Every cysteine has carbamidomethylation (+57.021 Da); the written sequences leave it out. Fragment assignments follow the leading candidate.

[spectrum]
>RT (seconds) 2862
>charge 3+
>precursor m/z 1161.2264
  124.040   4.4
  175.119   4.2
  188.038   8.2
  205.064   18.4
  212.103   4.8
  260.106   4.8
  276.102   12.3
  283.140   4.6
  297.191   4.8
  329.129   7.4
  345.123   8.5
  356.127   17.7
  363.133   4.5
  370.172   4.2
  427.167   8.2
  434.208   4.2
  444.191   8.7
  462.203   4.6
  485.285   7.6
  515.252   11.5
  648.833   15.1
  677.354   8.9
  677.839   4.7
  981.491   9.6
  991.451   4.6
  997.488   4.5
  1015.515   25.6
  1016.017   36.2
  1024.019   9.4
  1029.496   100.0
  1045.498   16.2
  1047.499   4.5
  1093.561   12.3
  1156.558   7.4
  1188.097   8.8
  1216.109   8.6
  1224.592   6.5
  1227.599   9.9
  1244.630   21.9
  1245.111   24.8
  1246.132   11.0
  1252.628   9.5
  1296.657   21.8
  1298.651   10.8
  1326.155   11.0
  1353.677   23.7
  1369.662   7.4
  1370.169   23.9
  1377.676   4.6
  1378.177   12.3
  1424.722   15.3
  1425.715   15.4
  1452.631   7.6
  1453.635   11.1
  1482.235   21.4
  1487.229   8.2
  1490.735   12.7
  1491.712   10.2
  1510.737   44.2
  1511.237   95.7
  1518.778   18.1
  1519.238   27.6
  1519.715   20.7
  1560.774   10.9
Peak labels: 175.119 -> y1+; 205.064 -> b2+; 212.103 -> b3-CH4SO+; 276.102 -> b3+; 283.140 -> int. GPQ; 345.123 -> b4-H2O+; 363.133 -> b4+; 370.172 -> int. GPQS; 434.208 -> a5+; 444.191 -> b5-H2O+; 462.203 -> b5+; 485.285 -> y5+; 515.252 -> y10++; 648.833 -> y13++; 677.354 -> y14++; 1015.515 -> y21++; 1016.017 -> y21++ isotope; 1029.496 -> y10+; 1093.561 -> y22++; 1216.109 -> y25++; 1244.630 -> y26++; 1296.657 -> y13+; 1326.155 -> y27++; 1353.677 -> y14+; 1369.662 -> y28++; 1424.722 -> y15+; 1425.715 -> y15+ isotope; 1452.631 -> b15+; 1453.635 -> b15+ isotope; 1482.235 -> y30++; 1510.737 -> y31++; 1511.237 -> y31++ isotope
Top hit: GM(ox)ASVGPQSYGGGMRPPPNSLAGPGLPAMNMGPGVR
Confidence: 90%
Modifications: oxidation on M2 | Molecular formula: C147H237N45O45S4 | Theoretical neutral mass: 3480.6523 Da | Matched intensity: 63% | Backbone bonds with an ion: 17 of 35 | Neutral mass: 3480.657 Da | Order taken from the database: G1-M2, P7-Q8, G12-M14, P16-L21, P24-L26, P27-M31, G32-V35

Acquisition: The sample under study is from Homo sapiens. Proteins were cut into peptides with trypsin. Fragmentation by HCD.